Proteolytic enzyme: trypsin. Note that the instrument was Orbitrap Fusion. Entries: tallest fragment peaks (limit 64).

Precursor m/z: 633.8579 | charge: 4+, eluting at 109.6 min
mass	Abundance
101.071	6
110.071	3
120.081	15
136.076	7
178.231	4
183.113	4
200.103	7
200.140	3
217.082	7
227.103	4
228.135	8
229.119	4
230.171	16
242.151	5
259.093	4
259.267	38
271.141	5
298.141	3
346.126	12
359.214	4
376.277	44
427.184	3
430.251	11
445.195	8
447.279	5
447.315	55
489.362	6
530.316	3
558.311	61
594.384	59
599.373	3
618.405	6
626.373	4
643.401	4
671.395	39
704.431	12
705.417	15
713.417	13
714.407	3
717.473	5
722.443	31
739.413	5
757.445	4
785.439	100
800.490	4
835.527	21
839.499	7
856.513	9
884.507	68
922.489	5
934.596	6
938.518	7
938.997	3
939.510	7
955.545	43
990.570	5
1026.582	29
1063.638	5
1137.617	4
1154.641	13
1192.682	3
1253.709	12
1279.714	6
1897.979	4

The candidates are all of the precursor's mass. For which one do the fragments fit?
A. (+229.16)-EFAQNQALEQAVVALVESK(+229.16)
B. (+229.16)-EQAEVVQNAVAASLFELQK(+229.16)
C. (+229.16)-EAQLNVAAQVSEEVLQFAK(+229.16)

Option C. Series b and y, matched ions: 2 for A, 3 for B and 19 for C.

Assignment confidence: 0.99
Fragment assignments: Q immonium (101.071), F immonium (120.081), int AQ (200.103), int LN-CO (200.140), int SE (217.082), int LN (228.135), int EV (229.119), tag ion (230.171), int QL (242.151), int EE (259.093), int AAQ (271.141), int SEE (346.126), b1 (359.214), y1 (376.277), b2 (430.251), int VSEE (445.195), y2 (447.315), a3 (530.316), b3 (558.311), y3 (594.384), a4 (643.401), b4 (671.395), y4-H2O (704.431), y4-NH3 (705.417), y4 (722.443), a5 (757.445), b5 (785.439), y5 (835.527), a6 (856.513), b6 (884.507), y6 (934.596), b7-NH3 (938.518), b7 (955.545), b8 (1026.582), y7 (1063.638), b9-NH3 (1137.617), b9 (1154.641), y8 (1192.682), b10 (1253.709), y9 (1279.714)